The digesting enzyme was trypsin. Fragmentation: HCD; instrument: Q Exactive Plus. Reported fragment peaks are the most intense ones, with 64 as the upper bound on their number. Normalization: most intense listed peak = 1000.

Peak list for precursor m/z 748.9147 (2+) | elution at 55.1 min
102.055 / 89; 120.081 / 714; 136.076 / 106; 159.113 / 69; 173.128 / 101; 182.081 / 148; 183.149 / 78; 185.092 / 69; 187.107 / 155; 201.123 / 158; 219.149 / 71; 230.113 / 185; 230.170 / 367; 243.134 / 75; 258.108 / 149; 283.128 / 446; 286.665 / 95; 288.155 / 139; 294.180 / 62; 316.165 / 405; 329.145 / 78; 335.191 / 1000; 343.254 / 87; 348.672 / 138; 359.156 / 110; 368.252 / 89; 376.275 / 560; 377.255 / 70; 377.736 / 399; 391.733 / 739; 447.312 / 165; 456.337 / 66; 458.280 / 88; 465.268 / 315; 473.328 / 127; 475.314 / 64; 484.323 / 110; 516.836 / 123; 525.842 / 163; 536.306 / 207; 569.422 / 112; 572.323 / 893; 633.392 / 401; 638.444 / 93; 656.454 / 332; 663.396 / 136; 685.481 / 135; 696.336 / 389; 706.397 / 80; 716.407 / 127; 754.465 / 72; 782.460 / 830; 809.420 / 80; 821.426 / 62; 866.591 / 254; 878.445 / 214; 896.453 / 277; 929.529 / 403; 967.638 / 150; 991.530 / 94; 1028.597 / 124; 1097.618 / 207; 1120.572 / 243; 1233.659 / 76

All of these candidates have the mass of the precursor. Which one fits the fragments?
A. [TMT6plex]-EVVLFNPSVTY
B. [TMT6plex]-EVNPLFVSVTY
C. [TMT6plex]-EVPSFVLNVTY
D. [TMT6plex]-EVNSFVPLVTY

Answer: B
Per candidate, the matched b and y ions number 4 for A, 7 for B, 3 for C and 4 for D.

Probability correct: 0.99
Fragment annotation: 182.081 -> y1 | 283.128 -> y2 | 458.280 -> b2 | 572.323 -> b3 | 782.460 -> b5 | 929.529 -> b6 | 1028.597 -> b7 | 1097.618 -> b8-H2O | 754.465 -> a5 | 288.155 -> int SVT | 102.055 -> immonium E | 120.081 -> immonium F | 136.076 -> immonium Y | 230.170 -> cleaved tag